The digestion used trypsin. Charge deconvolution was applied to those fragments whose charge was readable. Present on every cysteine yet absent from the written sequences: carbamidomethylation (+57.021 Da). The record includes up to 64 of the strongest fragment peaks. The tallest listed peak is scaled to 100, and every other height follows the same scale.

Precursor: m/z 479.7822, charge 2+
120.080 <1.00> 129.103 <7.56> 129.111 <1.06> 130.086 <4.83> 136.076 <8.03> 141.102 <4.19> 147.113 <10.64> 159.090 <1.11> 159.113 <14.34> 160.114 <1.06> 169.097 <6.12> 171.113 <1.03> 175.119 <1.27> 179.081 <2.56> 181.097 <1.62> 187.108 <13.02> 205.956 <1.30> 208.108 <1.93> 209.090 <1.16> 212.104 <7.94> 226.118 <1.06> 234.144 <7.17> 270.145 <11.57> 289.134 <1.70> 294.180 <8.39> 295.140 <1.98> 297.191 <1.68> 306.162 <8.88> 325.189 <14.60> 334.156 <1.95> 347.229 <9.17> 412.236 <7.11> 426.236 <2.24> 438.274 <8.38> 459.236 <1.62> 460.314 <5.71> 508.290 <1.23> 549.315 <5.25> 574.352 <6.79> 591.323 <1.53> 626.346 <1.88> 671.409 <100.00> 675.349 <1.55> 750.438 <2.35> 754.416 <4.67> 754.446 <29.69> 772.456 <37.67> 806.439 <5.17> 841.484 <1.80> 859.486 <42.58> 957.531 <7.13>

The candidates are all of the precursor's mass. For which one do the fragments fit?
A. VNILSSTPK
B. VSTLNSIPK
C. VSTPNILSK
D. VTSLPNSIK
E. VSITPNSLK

VSTPNILSK, candidate C. Matched b and y ions per candidate: 2 for A, 5 for B, 9 for C, 4 for D and 5 for E.

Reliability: 99%
Assigned peaks: 129.10 y(1)-H2O, 130.09 y(1)-NH3, 147.11 y(1), 159.11 a(2), 160.11 a(2) isotope, 169.10 b(2)-H2O, 187.11 b(2), 212.10 PN internal, 234.14 y(2), 270.15 b(3)-H2O, 325.19 PNI internal, 347.23 y(3), 426.24 TPNI internal, 438.27 PNIL internal, 460.31 y(4), 574.35 y(5), 671.41 y(6), 754.45 y(7)-H2O, 772.46 y(7), 841.48 y(8)-H2O, 859.49 y(8)